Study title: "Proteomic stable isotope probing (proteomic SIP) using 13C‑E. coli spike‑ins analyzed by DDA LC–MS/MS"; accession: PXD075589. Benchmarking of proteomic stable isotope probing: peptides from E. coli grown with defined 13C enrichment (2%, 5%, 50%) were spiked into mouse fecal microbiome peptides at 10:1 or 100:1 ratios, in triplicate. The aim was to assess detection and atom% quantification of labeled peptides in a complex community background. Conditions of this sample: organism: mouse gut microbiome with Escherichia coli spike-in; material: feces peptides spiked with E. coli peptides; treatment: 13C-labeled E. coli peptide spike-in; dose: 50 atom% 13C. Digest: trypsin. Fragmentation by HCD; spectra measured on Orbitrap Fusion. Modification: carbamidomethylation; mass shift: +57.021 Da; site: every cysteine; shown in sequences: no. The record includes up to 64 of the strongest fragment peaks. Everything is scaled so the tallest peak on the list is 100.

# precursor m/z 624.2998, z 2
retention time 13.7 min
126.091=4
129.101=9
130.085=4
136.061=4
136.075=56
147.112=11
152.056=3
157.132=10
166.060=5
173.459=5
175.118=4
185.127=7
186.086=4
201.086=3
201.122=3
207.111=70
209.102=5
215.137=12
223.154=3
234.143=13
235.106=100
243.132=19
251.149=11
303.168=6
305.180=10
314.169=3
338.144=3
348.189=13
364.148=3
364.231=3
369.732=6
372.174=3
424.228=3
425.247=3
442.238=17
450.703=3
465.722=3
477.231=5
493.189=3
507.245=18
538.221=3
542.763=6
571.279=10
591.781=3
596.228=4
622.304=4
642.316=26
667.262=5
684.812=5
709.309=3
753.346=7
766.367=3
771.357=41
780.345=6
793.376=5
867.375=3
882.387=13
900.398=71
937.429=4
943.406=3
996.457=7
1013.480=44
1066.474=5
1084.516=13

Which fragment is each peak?
147.112 y1, 234.143 y2, 305.180 y3, 442.238 y4, 571.279 y5, 642.316 y6, 771.357 y7, 900.398 y8, 450.703 y8++, 1013.480 y9, 507.245 y9++, 1084.516 y10, 542.763 y10++, 235.106 b2, 348.189 b3, 477.231 b4, 943.406 b8, 129.101 y1-H2O, 130.085 y1-NH3, 424.228 y4-H2O, 753.346 y7-H2O, 882.387 y8-H2O, 996.457 y9-NH3, 207.111 a2, 157.132 int(AI-CO), 185.127 int(AI), 201.086 int(EA), 209.102 int(HA), 215.137 int(IE-CO), 243.132 int(IE), 314.169 int(AIE), 338.144 int(AEH), 372.174 int(IEE), 136.075 immonium Y

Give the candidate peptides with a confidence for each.
#1 YAIEEAEHASK - near certain, 99%

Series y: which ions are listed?
y1, y2, y3, y4, y5, y6, y7, y8, y9 and y10.